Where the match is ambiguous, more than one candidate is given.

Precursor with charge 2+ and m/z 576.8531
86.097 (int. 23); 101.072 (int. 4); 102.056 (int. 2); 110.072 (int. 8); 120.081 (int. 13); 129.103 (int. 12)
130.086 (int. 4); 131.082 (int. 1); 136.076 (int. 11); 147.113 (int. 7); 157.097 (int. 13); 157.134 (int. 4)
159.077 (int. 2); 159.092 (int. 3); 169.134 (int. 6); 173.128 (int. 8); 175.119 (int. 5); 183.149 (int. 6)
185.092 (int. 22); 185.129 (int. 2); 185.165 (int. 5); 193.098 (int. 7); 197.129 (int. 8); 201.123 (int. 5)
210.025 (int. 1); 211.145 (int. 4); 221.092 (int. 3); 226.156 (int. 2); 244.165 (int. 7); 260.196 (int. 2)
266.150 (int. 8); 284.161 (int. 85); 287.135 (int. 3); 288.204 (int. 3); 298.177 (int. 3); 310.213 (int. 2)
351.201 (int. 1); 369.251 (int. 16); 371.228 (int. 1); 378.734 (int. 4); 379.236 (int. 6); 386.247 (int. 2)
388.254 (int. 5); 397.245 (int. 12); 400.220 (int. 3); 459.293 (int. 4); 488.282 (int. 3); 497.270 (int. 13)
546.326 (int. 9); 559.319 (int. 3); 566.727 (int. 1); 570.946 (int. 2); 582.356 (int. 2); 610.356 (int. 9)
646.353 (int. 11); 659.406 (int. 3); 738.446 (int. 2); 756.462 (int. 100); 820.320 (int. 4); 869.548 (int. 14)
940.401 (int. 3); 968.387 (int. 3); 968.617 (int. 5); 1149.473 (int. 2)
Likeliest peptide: SPVIPISAQLK [0.99]
PTMs: none | Chemical formula: C53H93N13O15 | Share of listed intensity explained: 79% | From protein: Eukaryotic translation initiation factor 2 subunit gamma (BJF96_g4736, A0A2J8CYL5) | Protein's organism: Verticillium dahliae
Peak assignments:
ion	m/z
y1	147.113
y2	260.196
y3	388.254
y4	459.293
y5	546.326
y6	659.406
y7	756.462
y7^2+	378.734
y8	869.548
y9	968.617
b2	185.092
b3	284.161
b4	397.245
y1-H2O	129.103
y1-NH3	130.086
y3-NH3	371.228
y7-H2O	738.446
b3-H2O	266.150
b4-H2O	379.236
a2	157.097
a4	369.251
int(SA-CO)	131.082
int(SA)	159.077
int(PV-CO)	169.134
int(IS-CO)	173.128
int(IP-CO)	183.149
int(PV)	197.129
int(IS)	201.123
int(IP)	211.145
int(SAQ)	287.135
int(PIS)	298.177
int(PVI)	310.213
int(ISAQ)	400.220
int(PISAQ)	497.270
int(PISAQL)	610.356
imm(L/I)	86.097
imm(Q)	101.072

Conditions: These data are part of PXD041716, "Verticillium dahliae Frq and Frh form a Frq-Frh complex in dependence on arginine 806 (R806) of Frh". The biological material was derived from Verticillium dahliae JR2. Mycelia grown 2 days in simulated xylem medium in light; GFP-trap pull-down; chloroform-methanol extraction; trypsin digestion with RapiGest; StageTip cleanup; LC-MS/MS on Q Exactive HF (HCD); MaxQuant/Perseus label-free analysis. The sample: strain: JR2; material: mycelium; medium: simulated xylem medium; time: 2 days; extract: GFP pull-down eluate. The enzyme used for digestion was trypsin. MS used: Q Exactive HF. Note that fragments of known charge are reported as if singly charged.